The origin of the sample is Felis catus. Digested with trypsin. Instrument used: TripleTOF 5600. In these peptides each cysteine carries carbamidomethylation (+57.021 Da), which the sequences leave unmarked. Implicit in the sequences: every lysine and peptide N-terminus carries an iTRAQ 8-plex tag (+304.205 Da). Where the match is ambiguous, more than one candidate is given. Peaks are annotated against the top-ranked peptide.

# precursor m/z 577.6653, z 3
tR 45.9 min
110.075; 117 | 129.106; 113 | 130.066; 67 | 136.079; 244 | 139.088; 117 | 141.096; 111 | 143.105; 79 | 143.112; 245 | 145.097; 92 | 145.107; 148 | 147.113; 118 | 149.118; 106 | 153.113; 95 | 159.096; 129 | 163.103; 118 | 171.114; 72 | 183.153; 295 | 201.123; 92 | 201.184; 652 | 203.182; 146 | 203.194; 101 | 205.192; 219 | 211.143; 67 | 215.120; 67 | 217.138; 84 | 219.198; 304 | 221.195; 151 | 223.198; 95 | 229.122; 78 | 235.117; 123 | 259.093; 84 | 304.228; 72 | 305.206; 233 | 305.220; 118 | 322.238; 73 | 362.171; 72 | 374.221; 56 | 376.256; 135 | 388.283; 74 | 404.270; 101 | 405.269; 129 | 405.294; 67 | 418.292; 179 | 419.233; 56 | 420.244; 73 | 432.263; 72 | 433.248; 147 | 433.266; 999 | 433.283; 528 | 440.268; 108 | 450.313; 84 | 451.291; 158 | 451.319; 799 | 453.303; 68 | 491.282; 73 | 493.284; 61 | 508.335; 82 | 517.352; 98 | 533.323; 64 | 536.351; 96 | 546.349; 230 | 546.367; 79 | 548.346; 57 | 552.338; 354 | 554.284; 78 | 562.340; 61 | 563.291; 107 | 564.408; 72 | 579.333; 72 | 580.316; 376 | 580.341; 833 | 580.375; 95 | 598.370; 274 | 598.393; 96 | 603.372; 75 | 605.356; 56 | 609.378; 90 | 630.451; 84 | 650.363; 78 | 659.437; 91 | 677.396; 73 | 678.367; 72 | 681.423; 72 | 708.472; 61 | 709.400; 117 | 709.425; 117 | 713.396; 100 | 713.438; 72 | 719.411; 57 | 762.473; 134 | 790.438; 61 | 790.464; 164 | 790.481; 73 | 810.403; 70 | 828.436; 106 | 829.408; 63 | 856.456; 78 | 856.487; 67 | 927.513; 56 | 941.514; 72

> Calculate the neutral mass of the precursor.
1729.974 Da, where the mass equals 3 times (m/z − 1.00728).

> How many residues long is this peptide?
9 residues.

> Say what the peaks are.
451.319 (y1 +K) | 598.393 (y2 +F) | 828.436 (y4 +DD) | 941.514 (y5 +L) | 433.266 (b1 +Q) | 580.341 (b2 +F) | 677.396 (b3 +P) | 790.481 (b4 +I) | 580.375 (y2-H2O) | 562.340 (b2-H2O) | 405.269 (a1) | 552.338 (a2) | 554.284 (internal-PILDD)

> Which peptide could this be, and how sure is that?
QFPILDDFK 99%